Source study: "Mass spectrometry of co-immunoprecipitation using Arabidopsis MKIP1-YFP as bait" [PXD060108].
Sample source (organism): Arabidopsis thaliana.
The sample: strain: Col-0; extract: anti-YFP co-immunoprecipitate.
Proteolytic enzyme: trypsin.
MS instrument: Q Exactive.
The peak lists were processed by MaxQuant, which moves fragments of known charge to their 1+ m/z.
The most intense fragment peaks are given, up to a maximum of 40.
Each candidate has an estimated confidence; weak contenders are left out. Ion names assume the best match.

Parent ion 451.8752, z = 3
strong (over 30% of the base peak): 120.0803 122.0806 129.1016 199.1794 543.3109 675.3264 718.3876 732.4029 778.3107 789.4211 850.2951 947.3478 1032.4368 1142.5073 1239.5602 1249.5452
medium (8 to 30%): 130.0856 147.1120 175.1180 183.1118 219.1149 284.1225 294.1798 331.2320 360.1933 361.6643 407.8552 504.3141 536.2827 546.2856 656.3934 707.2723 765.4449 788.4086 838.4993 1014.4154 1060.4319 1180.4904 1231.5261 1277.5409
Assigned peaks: 147.1120 (y1), 294.1798 (y2), 504.3141 (y4), 1142.5073 (y10), 1239.5602 (y11), 850.2951 (b8), 947.3478 (b9), 1060.4319 (b10), 129.1016 (y1-H2O), 130.0856 (y1-NH3), 1032.4368 (a10), 120.0803 (Imm-F)
Peptide matches: {"NPGSVNQDPIFK, carrying a calcium ion in place of two protons (+37.947 Da) at an undetermined site": "90%"}